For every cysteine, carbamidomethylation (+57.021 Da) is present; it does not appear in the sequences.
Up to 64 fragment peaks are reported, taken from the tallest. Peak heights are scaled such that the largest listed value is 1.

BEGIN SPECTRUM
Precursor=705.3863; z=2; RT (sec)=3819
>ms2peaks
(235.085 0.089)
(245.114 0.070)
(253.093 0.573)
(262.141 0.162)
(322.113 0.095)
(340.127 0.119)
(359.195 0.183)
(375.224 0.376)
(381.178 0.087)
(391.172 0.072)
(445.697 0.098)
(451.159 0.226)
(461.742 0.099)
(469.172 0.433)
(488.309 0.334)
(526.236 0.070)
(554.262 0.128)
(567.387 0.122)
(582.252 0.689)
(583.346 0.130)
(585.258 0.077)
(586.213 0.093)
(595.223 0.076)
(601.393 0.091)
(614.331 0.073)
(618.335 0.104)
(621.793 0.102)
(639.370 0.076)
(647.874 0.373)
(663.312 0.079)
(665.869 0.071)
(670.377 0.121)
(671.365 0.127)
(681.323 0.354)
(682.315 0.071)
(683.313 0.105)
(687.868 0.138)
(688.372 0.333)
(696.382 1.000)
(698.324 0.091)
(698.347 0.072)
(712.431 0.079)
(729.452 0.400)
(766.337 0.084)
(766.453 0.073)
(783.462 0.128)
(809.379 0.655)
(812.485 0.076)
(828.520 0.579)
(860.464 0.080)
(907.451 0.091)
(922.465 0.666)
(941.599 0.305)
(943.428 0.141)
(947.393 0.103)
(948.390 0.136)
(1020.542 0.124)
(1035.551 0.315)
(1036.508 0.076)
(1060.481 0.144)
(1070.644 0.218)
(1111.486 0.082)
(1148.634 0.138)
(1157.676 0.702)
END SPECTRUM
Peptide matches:
1) DHSEIVQLLIDK (0.50)
2) DHSELVQLLIDK (0.50)
Assignments (top candidate):
ion	m/z
precursor-H2O++	696.38
y10	1157.68
b5	582.25
b8	922.47
b7	809.38
y7	828.52
b2	253.09
b4	469.17
y6	729.45
y3	375.22
y11++	647.87
b6	681.32
y4	488.31
b9	1035.55
y8	941.60
b4-H2O	451.16
y9	1070.64
y2	262.14
b10	1148.63
b3	340.13
b8++	461.74
b3-H2O	322.11
y5	601.39
b2-H2O	235.09
y6-NH3	712.43
b6-H2O	663.31
y2-NH3	245.11

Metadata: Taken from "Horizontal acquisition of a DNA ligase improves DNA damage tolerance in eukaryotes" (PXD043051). The sample material stems from Adineta vaga. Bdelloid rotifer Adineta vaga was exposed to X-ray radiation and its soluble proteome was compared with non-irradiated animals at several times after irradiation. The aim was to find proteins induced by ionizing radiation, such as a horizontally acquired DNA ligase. Recorded for this sample: material: whole animal soluble protein extract. Cleaved with trypsin. The measurements were made on timsTOF Pro.